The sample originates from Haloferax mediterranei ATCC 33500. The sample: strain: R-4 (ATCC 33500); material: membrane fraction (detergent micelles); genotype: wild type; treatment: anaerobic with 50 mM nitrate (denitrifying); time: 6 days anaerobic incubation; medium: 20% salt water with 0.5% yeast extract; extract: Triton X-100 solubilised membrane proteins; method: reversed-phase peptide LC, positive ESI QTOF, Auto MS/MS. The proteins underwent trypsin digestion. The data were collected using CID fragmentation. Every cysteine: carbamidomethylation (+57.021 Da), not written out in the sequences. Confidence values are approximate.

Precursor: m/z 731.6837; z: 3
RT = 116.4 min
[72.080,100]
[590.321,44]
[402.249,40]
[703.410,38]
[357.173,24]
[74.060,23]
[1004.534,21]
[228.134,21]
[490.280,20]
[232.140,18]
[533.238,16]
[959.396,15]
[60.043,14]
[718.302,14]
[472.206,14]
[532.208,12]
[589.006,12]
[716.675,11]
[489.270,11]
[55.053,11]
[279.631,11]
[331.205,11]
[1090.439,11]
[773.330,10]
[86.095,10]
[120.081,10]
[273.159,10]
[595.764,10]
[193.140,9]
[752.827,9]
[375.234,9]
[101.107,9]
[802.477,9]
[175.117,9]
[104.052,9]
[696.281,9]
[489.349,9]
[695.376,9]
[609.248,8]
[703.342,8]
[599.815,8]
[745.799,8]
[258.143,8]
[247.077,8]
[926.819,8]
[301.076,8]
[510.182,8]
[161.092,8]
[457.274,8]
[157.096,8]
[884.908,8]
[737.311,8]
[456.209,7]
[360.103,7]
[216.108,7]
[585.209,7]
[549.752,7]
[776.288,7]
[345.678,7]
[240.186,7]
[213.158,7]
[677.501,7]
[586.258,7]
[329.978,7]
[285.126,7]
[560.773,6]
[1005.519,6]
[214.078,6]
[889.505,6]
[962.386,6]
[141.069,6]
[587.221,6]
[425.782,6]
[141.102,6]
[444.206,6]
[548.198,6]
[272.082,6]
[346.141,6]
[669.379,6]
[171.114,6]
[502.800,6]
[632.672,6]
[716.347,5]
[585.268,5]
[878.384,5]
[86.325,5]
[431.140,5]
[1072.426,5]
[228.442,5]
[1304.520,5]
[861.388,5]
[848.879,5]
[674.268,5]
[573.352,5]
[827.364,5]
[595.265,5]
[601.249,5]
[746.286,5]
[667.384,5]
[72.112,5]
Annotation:
y1 175.117
y2 232.140
y3 331.205
y4 402.249
y5 489.270
y6 590.321
y7 703.410
y8 802.477
y9 889.505
y10 1004.534
b2 157.096
b3 228.134
b4 357.173
b5 472.206
b6 587.221
b7 674.268
b8 773.330
b10 959.396
b11 1090.439
b13 1304.520
b11-18 1072.426
a5 444.206
int VA 171.114
int VL 213.158
int SVA 258.143
int DMV 346.141
int EDD 360.103
int AEDD 431.140
Imm-S 60.043
Imm-V 72.080
Imm-T 74.060
Imm-L/I 86.095
Imm-M 104.052
Top hit: GVAEDDSVADMVDSVLTSAVGR, almost certain
PTMs: none | Share of listed intensity explained: 51% | Organism: Haloferax mediterranei | Precursor neutral mass: 2192.029 Da